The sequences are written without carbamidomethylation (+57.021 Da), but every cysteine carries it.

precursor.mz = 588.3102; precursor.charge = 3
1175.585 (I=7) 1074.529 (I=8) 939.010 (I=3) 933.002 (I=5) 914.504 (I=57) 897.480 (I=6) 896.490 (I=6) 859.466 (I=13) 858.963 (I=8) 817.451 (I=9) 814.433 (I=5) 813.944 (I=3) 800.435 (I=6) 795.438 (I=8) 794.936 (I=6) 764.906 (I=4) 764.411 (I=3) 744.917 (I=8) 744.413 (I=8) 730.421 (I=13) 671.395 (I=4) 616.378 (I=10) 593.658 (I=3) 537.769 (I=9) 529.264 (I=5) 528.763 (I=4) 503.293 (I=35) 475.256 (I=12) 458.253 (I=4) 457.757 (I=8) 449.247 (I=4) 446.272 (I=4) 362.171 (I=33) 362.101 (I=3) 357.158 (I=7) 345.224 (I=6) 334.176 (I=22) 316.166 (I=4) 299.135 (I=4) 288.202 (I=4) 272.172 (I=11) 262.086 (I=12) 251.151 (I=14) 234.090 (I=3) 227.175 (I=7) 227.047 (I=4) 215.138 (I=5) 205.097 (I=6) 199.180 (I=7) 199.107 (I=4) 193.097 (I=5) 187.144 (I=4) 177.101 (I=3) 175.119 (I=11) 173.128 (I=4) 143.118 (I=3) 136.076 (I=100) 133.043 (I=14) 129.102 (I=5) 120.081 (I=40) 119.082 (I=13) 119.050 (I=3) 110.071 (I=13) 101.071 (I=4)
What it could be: {"[Formyl]-LGYILTCPSNLGTGLR": "85%", "anything else": "15%"}
Mods: formylation on the N-terminus
Molecular formula: C77H127N21O24S
Explained intensity: 66%
Cleavages seen: 14 of 15
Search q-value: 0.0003
Observed mass: 1761.909 Da
Stretches of unproven order: L1-G2
Ions assigned: 133.043 is immonium C(cam), 136.076 is immonium Y, 175.119 is y1, 187.144 is int. LT-CO, 199.107 is b2, 199.180 is int. IL-CO, 215.138 is int. LT, 227.175 is int. IL, 234.090 is int. TC-CO, 262.086 is int. TC, 288.202 is y2, 299.135 is int. PSN, 334.176 is a3, 345.224 is y3, 362.171 is b3, 446.272 is y4, 449.247 is y9-NH3++, 457.757 is y9++, 475.256 is b4, 503.293 is y5, 528.763 is y10-H2O++, 529.264 is y10-NH3++, 537.769 is y10++, 616.378 is y6, 730.421 is y7, 800.435 is y8-NH3, 817.451 is y8, 896.490 is y9-H2O, 897.480 is y9-NH3, 914.504 is y9, 1074.529 is y10, 1175.585 is y11

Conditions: The sample derives from Mus musculus. Sample conditions: genotype: wild type; material: heart; extract: integral membrane fraction (carbonate-extracted); time: adult. The digesting enzyme was trypsin.